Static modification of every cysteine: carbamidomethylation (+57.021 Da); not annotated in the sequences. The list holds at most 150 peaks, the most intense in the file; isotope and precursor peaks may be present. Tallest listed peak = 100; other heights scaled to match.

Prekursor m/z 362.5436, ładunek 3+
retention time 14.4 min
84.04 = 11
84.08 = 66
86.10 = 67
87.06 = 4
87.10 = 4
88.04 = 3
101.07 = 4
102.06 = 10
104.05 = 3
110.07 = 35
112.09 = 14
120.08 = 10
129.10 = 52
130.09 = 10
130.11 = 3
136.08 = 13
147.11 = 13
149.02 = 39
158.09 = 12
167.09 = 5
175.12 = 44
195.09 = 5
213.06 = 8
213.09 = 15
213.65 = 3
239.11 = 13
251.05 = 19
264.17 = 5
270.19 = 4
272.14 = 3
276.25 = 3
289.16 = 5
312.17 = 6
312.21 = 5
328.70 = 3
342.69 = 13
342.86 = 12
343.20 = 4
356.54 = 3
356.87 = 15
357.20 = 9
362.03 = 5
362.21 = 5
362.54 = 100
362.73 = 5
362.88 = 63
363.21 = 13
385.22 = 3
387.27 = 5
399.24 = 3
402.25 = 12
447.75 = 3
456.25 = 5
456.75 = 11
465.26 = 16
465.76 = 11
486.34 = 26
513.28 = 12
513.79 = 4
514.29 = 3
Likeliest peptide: RLREELNR 0.99
Formula: C44H80N18O14; Calculated monoisotopic mass: 1084.6101 Da; Explained intensity: 54%; Bond coverage: 6 of 7; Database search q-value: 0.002; Protein match: V-type proton ATPase subunit C (DPMN_015319, A0A9D4S624); Taxon: Dreissena polymorpha; Order not fixed by the main ion series: none
Peak identities: prec^3 = 362.54, L/I immonium = 86.10, prec^3+i = 362.88, y1 = 175.12, y7^2 = 465.26, prec-NH3^3 = 356.87, R-NH3 immonium = 112.09, b5^2 = 342.69, prec^3+2i = 363.21, y1-NH3 = 158.09, y4-H2O = 513.28, y3 = 402.25, y7^2+i = 465.76, E-H2O immonium = 84.04, y7-NH3^2 = 456.75, E immonium = 102.06, prec-NH3^3+i = 357.20, b7^2 = 456.25, y2 = 289.16, b5^2+i = 343.20, N immonium = 87.06, L/I immonium+i = 87.10, b2 = 270.19, b7-NH3^2 = 447.75, y3-NH3 = 385.22, prec-H2O^3 = 356.54, b3^2 = 213.65, y2-NH3 = 272.14, b6^2 = 399.24

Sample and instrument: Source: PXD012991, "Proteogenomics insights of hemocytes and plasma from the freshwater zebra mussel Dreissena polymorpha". Sample origin: Dreissena polymorpha. enzyme=trypsin. Spectra were acquired on Q Exactive.